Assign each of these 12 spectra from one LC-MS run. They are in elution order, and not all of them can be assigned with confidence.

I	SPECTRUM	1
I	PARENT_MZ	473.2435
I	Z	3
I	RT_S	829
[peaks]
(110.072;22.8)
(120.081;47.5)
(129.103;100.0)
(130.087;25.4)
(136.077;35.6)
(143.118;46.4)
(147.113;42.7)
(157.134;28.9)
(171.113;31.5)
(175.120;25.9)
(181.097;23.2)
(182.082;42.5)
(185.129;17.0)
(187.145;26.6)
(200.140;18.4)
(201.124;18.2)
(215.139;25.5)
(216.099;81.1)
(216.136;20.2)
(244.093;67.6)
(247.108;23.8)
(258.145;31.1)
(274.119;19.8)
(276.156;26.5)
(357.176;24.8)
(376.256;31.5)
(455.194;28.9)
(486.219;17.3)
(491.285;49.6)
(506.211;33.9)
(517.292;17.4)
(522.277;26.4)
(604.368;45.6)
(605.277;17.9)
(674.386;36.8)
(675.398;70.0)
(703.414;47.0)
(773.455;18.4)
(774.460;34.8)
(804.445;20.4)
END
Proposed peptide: (cam)-DAIEQEAIDTKK
ID confidence: tentative
Next best: D(cam)AIEQEAIDTKK [speculative]
Fragment matches (first sequence):
mz,ion
129.103,y1-H2O
130.087,y1-NH3
147.113,y1
216.099,a2
244.093,b2
357.176,b3
376.256,y3
486.219,b4
491.285,y4
522.277,y9-H2O++
604.368,y5
675.398,y6
804.445,y7

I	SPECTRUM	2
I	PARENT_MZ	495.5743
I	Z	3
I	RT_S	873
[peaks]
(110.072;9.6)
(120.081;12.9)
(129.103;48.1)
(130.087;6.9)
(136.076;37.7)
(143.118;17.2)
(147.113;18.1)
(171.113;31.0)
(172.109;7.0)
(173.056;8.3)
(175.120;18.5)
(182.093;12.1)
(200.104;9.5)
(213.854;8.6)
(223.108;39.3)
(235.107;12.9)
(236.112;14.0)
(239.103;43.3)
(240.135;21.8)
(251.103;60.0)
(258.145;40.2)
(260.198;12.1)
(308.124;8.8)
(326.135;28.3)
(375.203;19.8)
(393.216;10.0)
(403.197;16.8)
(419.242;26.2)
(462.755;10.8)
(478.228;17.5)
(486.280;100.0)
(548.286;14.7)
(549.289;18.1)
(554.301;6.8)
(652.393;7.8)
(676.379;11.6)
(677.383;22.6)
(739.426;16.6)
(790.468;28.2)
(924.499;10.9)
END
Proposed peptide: DGSDSVGQSGVAHIR
ID confidence: good
Next best: none found
Fragment matches:
mz,ion
110.072,imm H
173.056,b2
175.120,y1
462.755,y9++
652.393,y6
739.426,y7
924.499,y9

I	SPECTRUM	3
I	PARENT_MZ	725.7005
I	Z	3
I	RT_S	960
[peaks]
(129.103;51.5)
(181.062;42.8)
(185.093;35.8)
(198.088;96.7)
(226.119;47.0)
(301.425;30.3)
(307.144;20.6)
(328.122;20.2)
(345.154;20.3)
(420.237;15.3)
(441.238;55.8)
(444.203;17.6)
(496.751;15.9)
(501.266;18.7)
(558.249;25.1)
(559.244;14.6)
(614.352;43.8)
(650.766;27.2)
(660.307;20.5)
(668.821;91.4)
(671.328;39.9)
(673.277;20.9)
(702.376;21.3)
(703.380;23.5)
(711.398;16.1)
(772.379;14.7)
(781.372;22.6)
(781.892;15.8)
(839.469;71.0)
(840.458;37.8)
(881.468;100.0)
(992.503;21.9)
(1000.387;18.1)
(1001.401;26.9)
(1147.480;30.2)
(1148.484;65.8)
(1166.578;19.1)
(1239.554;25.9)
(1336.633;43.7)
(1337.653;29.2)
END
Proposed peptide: KKEDLPQPN(deam)DQPIINHC(cam)K
ID confidence: good
Next best: none found
Fragment matches:
mz,ion
129.103,b2++
226.119,int(PQ)
307.144,y2
420.237,b7++
441.238,y7++
444.203,y3
496.751,y8-NH3++
501.266,b4
558.249,y4
614.352,b5
660.307,y11-NH3++
668.821,y11++
671.328,y5
711.398,b6
772.379,y13-H2O++
781.372,y13++
839.469,b7
881.468,y7
992.503,y8-NH3
1166.578,b10
1239.554,y10
1336.633,y11

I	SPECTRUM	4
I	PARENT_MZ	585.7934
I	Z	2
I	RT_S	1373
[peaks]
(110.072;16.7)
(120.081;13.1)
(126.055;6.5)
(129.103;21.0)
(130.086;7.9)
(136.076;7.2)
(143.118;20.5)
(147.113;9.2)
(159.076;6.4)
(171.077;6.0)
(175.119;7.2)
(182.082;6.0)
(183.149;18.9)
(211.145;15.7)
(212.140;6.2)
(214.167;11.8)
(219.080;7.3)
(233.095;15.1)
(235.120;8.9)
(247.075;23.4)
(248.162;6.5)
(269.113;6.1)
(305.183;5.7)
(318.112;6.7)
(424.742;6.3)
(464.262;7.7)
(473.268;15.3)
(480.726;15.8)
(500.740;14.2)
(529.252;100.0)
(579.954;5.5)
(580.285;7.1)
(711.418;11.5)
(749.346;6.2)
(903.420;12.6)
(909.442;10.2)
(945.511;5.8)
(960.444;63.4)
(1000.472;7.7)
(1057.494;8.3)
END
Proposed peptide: IPPNWEE(cam)TK
ID confidence: speculative
Next best: IPPNWE(cam)ETK [speculative]
Fragment matches (first sequence):
mz,ion
129.103,y1-H2O
130.086,y1-NH3
147.113,y1
183.149,a2
211.145,b2
248.162,y2
480.726,y7++
529.252,y8++
749.346,y5
960.444,y7
1057.494,y8

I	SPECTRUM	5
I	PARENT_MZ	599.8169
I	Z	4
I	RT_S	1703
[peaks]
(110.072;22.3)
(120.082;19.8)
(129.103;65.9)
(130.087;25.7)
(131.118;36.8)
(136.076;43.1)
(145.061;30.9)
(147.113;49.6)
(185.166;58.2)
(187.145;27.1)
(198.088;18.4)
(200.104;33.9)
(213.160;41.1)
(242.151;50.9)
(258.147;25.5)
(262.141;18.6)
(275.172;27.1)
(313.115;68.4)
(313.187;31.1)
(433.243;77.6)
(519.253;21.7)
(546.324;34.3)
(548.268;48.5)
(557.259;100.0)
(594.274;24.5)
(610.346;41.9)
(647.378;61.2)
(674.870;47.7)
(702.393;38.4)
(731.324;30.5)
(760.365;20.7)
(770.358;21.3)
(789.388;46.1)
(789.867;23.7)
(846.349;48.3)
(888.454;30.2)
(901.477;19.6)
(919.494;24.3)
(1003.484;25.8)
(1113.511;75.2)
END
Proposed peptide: VLVGKH(cam)DLSVNEEGSQTISAQK
ID confidence: speculative
Next best: VLVGKHD(cam)LSVNEEGSQTISAQK [speculative]; VLVGK(cam)HDLSVNEEGSQTISAQK [speculative]
Fragment matches (first sequence):
mz,ion
110.072,imm H
129.103,y1-H2O
130.087,y1-NH3
147.113,y1
185.166,a2
213.160,b2
258.147,y2-NH3
275.172,y2
433.243,y4
546.324,y5
610.346,b11++
647.378,y6
674.870,b12++
901.477,y9-H2O
919.494,y9

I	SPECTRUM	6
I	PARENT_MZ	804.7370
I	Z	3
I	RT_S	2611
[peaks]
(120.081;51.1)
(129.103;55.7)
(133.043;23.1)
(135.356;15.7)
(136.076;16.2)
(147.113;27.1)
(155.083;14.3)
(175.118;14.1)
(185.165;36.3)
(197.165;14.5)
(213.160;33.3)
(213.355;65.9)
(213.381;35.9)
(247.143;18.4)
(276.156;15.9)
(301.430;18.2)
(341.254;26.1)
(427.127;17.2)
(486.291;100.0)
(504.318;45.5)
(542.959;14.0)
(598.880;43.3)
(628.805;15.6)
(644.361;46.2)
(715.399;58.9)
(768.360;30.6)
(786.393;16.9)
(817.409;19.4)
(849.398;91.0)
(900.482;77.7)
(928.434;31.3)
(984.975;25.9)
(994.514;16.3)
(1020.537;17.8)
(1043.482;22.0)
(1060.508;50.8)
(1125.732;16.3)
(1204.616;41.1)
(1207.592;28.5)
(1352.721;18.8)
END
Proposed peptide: KVIYPTESTGQFC(cam)GQAGTPLEK with an M+1 precursor
ID confidence: good
Next best: none found
Fragment matches:
mz,ion
120.081,imm F
129.103,y1-H2O
133.043,imm C(cam)
136.076,imm Y
147.113,y1
185.165,int(VI-CO)
213.160,int(VI)
276.156,y2
341.254,b3
486.291,y4
504.318,b4
644.361,y6
715.399,y7
900.482,y9
1043.482,y10-NH3
1060.508,y10
1204.616,b11

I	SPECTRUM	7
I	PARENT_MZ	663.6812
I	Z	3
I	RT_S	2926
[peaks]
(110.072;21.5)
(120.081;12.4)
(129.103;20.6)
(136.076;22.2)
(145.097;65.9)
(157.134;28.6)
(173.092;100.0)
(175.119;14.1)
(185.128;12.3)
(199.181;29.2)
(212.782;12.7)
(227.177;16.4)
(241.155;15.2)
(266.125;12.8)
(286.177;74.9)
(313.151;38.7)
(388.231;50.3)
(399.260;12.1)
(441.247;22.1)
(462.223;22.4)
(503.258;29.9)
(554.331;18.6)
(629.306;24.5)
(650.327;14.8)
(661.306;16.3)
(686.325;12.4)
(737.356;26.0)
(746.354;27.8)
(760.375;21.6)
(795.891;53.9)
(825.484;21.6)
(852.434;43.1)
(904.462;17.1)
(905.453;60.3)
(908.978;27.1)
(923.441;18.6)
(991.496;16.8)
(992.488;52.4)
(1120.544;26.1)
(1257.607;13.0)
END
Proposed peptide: TALIVYAHQSPASFN(deam)AAAR
ID confidence: firm
Next best: none found
Fragment matches:
mz,ion
110.072,imm H
120.081,imm F
136.076,imm Y
145.097,a2
157.134,int(AL-CO)
173.092,b2
175.119,y1
185.128,int(AL)
199.181,int(LI-CO)
227.177,int(LI)
266.125,int(HQ)
286.177,b3
313.151,int(QSP)
388.231,y4
399.260,b4
503.258,y5
629.306,y12++
650.327,y6
737.356,y7
746.354,y14++
795.891,y15++
852.434,y16++
905.453,y9
908.978,y17++
992.488,y10
1120.544,y11
1257.607,y12

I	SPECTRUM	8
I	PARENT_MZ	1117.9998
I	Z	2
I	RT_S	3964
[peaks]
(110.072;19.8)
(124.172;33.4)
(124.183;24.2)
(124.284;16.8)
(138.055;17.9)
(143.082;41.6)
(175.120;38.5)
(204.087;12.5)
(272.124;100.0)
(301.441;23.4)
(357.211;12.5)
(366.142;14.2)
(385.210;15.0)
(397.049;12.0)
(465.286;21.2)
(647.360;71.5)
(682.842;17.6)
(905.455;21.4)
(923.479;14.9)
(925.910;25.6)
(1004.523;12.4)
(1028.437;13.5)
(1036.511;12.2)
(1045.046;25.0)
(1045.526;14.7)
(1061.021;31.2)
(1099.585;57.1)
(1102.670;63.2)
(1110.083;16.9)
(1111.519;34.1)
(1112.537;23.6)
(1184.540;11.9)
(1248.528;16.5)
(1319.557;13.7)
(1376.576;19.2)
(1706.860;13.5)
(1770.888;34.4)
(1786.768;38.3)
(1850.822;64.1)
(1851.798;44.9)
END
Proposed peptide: AAEIPYDVQYADID(cam)YM(ox)ER
ID confidence: speculative
Next best: AAEIPYDVQYAD(cam)IDYM(ox)ER [speculative]; AAEIPYDVQYADIDYM(ox)E(cam)R [speculative]; AAEIPYD(cam)VQYADIDYM(ox)ER [speculative]
Fragment matches (first sequence):
mz,ion
143.082,b2
175.120,y1
272.124,b3
385.210,b4
925.910,y14++
1248.528,y9
1376.576,y10
1850.822,y14

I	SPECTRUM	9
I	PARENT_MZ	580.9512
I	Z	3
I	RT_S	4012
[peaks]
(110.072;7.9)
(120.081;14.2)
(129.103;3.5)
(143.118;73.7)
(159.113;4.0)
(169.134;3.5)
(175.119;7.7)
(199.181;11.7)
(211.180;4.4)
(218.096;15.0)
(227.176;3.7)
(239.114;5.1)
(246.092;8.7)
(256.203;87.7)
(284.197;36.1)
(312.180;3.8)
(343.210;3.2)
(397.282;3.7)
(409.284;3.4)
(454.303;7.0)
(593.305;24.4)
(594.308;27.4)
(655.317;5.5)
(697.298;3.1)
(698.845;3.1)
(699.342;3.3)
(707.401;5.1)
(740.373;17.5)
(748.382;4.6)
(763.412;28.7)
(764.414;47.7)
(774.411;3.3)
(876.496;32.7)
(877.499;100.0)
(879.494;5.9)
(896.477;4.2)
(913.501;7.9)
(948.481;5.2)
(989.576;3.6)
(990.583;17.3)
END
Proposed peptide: (carb)-MAVGFMLAHPYGFTR
ID confidence: speculative
Next best: none found
Fragment matches:
mz,ion
110.072,imm H
120.081,imm F
175.119,y1
218.096,a2
246.092,b2
698.845,y12++
699.342,y12++ isotope
740.373,y6
748.382,y13++
948.481,y8

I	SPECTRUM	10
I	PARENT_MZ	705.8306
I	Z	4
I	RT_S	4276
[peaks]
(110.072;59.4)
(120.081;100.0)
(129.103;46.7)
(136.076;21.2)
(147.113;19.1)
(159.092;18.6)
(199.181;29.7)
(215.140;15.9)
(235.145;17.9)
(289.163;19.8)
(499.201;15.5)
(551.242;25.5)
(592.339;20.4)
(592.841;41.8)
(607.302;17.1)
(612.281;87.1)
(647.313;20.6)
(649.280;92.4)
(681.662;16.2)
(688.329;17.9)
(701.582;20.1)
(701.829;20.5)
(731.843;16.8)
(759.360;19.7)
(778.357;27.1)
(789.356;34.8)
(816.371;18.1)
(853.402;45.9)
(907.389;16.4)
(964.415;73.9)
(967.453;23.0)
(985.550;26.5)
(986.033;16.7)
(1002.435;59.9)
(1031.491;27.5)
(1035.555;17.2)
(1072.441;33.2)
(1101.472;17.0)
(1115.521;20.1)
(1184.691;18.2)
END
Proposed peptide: M(ox)NAPS(-h2o)LFGADIKDLTFHGEMQTENR
ID confidence: fair
Next best: none found
Fragment matches:
mz,ion
110.072,imm H
120.081,imm F
215.140,int(LT)
289.163,y2
499.201,b5
551.242,y9++
612.281,b6
647.313,y5
681.662,b19+++
701.582,parent-NH3++++
701.829,parent-NH3++++ isotope
731.843,y12++
778.357,y6
789.356,y13++
816.371,b8
853.402,y14++
907.389,y7
964.415,y8
967.453,y16++
1002.435,b10
1031.491,y18++
1101.472,y9
1115.521,b11

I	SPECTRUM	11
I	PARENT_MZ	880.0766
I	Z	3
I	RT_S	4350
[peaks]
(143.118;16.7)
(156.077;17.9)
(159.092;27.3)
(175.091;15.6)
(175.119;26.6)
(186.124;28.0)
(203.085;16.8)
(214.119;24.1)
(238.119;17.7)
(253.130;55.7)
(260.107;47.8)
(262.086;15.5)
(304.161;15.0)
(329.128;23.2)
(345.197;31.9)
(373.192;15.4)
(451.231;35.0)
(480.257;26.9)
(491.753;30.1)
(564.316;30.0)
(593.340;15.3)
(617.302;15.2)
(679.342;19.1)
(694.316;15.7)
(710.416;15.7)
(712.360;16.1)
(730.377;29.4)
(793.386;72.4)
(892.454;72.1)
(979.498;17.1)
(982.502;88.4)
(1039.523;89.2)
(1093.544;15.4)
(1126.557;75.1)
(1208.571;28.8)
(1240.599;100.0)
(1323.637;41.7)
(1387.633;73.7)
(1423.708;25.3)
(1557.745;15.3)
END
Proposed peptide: NVVN(deam)GQPFSNWWDNGSNQIAFSR
ID confidence: fair
Next best: NVVNGQPFSN(deam)WWDNGSNQIAFSR [speculative]; NVVNGQPFSNWWDNGSNQIAFSR with an M+1 precursor [speculative]
Fragment matches (first sequence):
mz,ion
159.092,imm W
175.119,y1
186.124,a2
214.119,b2
480.257,y4
593.340,y5
979.498,y9
1093.544,y10
1208.571,y11

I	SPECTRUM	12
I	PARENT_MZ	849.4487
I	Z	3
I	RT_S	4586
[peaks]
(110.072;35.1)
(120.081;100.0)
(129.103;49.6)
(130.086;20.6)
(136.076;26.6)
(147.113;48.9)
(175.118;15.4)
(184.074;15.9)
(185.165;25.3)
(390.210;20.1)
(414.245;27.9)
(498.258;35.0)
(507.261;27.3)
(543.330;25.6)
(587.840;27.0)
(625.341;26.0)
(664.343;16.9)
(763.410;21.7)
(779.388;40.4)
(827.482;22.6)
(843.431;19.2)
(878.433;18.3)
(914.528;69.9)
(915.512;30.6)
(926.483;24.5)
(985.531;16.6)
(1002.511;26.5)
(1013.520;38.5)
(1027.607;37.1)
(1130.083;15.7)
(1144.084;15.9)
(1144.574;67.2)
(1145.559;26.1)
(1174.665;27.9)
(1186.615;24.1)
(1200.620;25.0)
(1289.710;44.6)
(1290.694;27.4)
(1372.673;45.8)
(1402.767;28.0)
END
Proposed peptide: SAVRPNPGFSMLDFLSQRPWLK
ID confidence: firm
Next best: none found
Fragment matches:
mz,ion
120.081,imm F
129.103,y1-H2O
130.086,y1-NH3
147.113,y1
390.210,b8++
414.245,b4
498.258,b10-H2O++
507.261,b10++
543.330,y4
587.840,y9++
625.341,b6
827.482,y6
914.528,y7
926.483,b9
1002.511,b18++
1013.520,b10
1027.607,y8
1144.084,b20++
1144.574,b11
1174.665,y9
1200.620,b21++
1289.710,y10
1372.673,b13
1402.767,y11

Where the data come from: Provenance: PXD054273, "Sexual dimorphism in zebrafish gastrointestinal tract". Material from Danio rerio was analysed. Sample conditions: material: gastrointestinal tract. The peptides come from proteins digested with trypsin. For these measurements the instrument was Q Exactive HF and fragmentation was done by HCD.